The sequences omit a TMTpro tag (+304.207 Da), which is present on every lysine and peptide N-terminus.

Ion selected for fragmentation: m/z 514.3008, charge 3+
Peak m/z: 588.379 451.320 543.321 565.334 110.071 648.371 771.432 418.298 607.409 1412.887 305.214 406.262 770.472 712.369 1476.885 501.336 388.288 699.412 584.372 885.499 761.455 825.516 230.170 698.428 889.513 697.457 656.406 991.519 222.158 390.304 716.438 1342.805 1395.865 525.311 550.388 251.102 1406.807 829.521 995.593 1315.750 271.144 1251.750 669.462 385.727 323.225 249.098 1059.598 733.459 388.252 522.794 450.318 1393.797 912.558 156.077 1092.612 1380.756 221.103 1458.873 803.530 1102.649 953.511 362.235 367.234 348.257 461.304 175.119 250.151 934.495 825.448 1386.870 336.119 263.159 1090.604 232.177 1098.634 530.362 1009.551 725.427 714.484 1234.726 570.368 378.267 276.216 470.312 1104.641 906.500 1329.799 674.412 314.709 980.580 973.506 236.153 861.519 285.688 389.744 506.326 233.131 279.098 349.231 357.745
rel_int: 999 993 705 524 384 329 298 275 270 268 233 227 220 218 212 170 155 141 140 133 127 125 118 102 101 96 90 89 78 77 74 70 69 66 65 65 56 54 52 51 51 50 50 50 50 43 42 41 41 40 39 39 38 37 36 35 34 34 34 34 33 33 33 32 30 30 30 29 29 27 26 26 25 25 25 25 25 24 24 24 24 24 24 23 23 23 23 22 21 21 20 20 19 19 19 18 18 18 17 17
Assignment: LM[Oxidation]M[Oxidation]LQHK
Confidence: almost certain
Elemental formula: C55[13C]14H119N13[15N]4O17S2 | Calculated monoisotopic mass: 1539.8762 Da | Precursor error: +2.8 ppm | Matched intensity: 48% | Bond coverage: 6 of 6 | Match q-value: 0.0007 | From protein: Kinesin-like protein KIF21A (Kif21a, Q9QXL2) | Species: Mus musculus | Residues the ladder does not order: none
Peak annotations: 110.071 imm. H, 305.214 cleaved tag, 390.304 a1, 418.298 b1, 451.320 y1, 501.336 b2-CH4SO, 565.334 b2, 570.368 y2-H2O, 588.379 y2, 648.371 b3-CH4SO, 698.428 y3-H2O, 699.412 y3-NH3, 712.369 b3, 716.438 y3, 761.455 b4-CH4SO, 825.448 b4, 829.521 y4, 889.513 b5-CH4SO, 912.558 y5-CH4SO, 953.511 b5, 1059.598 y6-CH4SO

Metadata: The analysed material came from Mus musculus. Conditions of this sample: strain: C57BL/6J; genotype: wild type; mixed in run: ages 6, 15, 24 and 30 months. Proteolysis: trypsin. Tandem mass spectra were obtained on Orbitrap Fusion Lumos.